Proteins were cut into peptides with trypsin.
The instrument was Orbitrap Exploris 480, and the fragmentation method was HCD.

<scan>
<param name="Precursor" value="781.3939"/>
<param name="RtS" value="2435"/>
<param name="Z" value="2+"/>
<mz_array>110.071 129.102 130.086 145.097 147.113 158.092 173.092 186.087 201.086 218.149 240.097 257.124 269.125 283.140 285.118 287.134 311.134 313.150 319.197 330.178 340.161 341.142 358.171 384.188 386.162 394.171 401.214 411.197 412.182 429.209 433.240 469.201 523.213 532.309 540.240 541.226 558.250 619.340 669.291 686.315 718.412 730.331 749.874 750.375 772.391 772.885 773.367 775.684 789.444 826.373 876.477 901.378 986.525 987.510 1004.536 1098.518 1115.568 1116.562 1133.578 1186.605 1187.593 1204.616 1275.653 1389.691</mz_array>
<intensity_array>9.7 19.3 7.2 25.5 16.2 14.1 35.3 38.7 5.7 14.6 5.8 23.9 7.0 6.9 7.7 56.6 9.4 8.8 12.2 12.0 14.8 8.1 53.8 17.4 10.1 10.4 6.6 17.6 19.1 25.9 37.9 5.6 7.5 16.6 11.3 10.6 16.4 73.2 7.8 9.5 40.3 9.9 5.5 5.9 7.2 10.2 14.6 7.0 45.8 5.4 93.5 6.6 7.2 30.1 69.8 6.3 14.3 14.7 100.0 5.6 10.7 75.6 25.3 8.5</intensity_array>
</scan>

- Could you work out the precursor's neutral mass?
  Multiplying (m/z − 1.00728) by 2 gives a neutral mass of 1560.773 Da.

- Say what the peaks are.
  y1 = 147.11; y2 = 218.15; y3 = 319.20; y4 = 433.24; y5 = 532.31; y6 = 619.34; y7 = 718.41; y8 = 789.44; y9 = 876.48; y10 = 1004.54; y11 = 1133.58; y12 = 1204.62; y13 = 1275.65; y14 = 1389.69; b2 = 173.09; b3 = 287.13; b4 = 358.17; b5 = 429.21; b6 = 558.25; b7 = 686.32; y1-H2O = 129.10; y1-NH3 = 130.09; y10-H2O = 986.53; y10-NH3 = 987.51; y11-H2O = 1115.57; y11-NH3 = 1116.56; y12-H2O = 1186.61; y12-NH3 = 1187.59; b3-H2O = 269.13; b4-H2O = 340.16; b4-NH3 = 341.14; b5-H2O = 411.20; b5-NH3 = 412.18; b6-H2O = 540.24; b6-NH3 = 541.23; b9-H2O = 826.37; a2 = 145.10; a4 = 330.18; a5 = 401.21; p-H2O(2+) = 772.39; p-NH3(2+) = 772.89; internal AN-CO = 158.09; internal AN = 186.09; internal AE = 201.09; internal ANA = 257.12

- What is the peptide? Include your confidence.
  - TANAAEQSAVSVNTAK (0.99)